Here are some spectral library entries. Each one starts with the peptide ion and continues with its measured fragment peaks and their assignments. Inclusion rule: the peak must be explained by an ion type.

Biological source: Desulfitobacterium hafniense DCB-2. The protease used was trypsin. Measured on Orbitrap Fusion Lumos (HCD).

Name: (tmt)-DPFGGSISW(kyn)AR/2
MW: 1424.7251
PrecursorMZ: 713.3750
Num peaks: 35
120.082 2 Imm-F
158.094 4 y1-NH3
175.120 15 y1
217.135 7 PF-CO internal
229.131 3 y2-NH3
230.172 22 whole tag
245.130 3 PF internal
246.158 3 y2
278.116 3 SW(kyn) internal
302.152 3 PFG internal
345.200 45 b1
349.154 2 SW(kyn)A internal
359.174 3 PFGG internal
419.207 12 y3-NH3
442.254 4 b2
446.207 5 PFGGS internal
523.267 3 y4
541.281 4 y10^2+
561.328 3 a3
589.323 4 b3
646.344 4 b4
703.367 7 b5
762.404 6 a6
772.389 5 b6-H2O
780.406 3 y7
790.399 19 b6
837.427 10 y8
875.489 4 a7
903.484 4 b7
984.497 8 y9
990.518 2 b8
1063.540 8 y10-H2O
1064.528 6 y10-NH3
1081.550 100 y10
1180.589 2 b9
Match confidence: fairly confident

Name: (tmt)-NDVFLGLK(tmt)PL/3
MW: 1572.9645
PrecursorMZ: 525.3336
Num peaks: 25
120.082 42 Imm-F
229.157 96 y2
230.172 100 whole tag
344.216 9 b1
455.322 6 K(tmt)P internal
459.244 80 b2
471.354 6 LK(tmt) internal
528.375 41 GLK(tmt) internal
530.318 7 a3
558.313 73 b3
568.406 2 y3-H2O
586.417 13 y3
641.460 9 LGLK(tmt) internal
673.421 21 b8^2+
673.923 33 b8^2+ isotope
677.387 12 a4
699.502 3 y4
705.382 71 b4
756.523 14 y5
790.472 2 a5
818.467 12 b5
869.607 3 y6
875.488 26 b6
960.578 3 a7
988.575 9 b7
Match confidence: confident

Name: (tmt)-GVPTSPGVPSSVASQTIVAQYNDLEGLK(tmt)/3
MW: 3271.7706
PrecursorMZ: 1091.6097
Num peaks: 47
167.083 2 SP-H2O internal
185.093 5 SP internal
200.104 3 AQ internal
216.099 3 SQ internal
230.172 15 whole tag
254.115 14 PSS-H2O internal
272.126 6 PSS internal
287.194 5 b1
299.137 10 SQT-H2O internal
317.148 3 SQT internal
325.189 5 QTI-H2O internal
343.164 2 NDL internal
343.200 5 QTI internal
358.268 12 a2
371.195 5 VPSS internal
376.279 28 y1
386.263 32 b2
388.185 3 ASQT internal
393.143 3 YND internal
413.241 3 LEGL internal
442.233 8 PSSVA internal
489.364 6 y2
529.266 3 PSSVAS internal
539.286 3 PTSPGV internal
546.386 30 y3
584.365 10 b4
643.403 5 a5
653.387 5 b5-H2O
657.418 3 y4-H2O
671.398 31 b5
675.429 16 y4
788.514 16 y5
825.473 30 b7
896.547 33 a8
903.541 7 y6
924.542 100 b8
1017.585 16 y7
1108.627 4 b10
1177.648 3 b11-H2O
1180.649 16 y8
1195.660 7 b11
1291.684 5 y9-NH3
1294.728 10 b12
1308.708 9 y9
1365.765 7 b13
1379.745 13 y10
1478.814 8 y11
Match confidence: confident

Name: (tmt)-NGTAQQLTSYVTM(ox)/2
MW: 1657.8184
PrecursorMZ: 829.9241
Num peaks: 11
136.077 43 Imm-Y
166.055 83 y1
203.104 25 y2-CH4SO
230.116 19 GTA internal
230.172 41 whole tag
267.103 99 y2
502.288 53 b3
573.325 69 b4
701.384 100 b5
942.529 60 b7
1112.596 63 b9-H2O
Match confidence: confident